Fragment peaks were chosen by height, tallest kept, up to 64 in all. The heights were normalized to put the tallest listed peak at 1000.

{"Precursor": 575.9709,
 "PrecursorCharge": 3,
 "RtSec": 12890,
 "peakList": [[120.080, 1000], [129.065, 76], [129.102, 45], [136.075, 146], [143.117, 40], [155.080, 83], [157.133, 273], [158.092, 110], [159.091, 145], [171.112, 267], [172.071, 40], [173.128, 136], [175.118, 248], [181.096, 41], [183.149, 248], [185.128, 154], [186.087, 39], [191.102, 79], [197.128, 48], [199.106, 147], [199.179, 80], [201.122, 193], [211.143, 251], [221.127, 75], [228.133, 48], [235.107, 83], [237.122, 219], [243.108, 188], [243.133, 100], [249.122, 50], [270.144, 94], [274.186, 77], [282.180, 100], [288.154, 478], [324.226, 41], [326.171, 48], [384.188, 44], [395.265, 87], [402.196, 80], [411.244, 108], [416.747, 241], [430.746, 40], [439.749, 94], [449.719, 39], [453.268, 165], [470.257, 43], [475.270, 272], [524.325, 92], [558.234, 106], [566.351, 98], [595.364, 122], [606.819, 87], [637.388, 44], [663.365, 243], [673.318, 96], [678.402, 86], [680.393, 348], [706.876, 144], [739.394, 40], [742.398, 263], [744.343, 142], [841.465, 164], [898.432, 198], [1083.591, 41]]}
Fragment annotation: 175.118 y1 +R, 274.186 y2 +V, 411.244 y3 +H, 524.325 y4 +L, 595.364 y5 +A, 742.398 y6 +M[Oxidation], 841.465 y7 +V, 1083.591 y9 +EL, 606.819 y10 2+ +E, 663.365 y11 2+ +L, 706.876 y12 2+ +S, 129.065 b2 +AG, 243.108 b3 +N, 158.092 y1-NH3, 678.402 y6-CH4SO
Proposed peptide: AGNASLEELVM[Oxidation]ALHVR
P(correct): 0.99
Lower-ranked matches: none
Modified residues: oxidation on M11 | Calculated mass: 1724.8880 Da | Matched intensity: 23% | Backbone bonds with an ion: 13 of 15 | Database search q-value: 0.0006 | Observed mass: 1724.891 Da | Order not fixed by the main ion series: A1-G2, E8-L9

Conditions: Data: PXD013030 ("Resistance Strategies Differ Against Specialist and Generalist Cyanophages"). The sample: organism: Synechococcus; treatment: cyanophage infection. Digestion: trypsin. Precursors were fragmented using HCD; instrument: Q Exactive.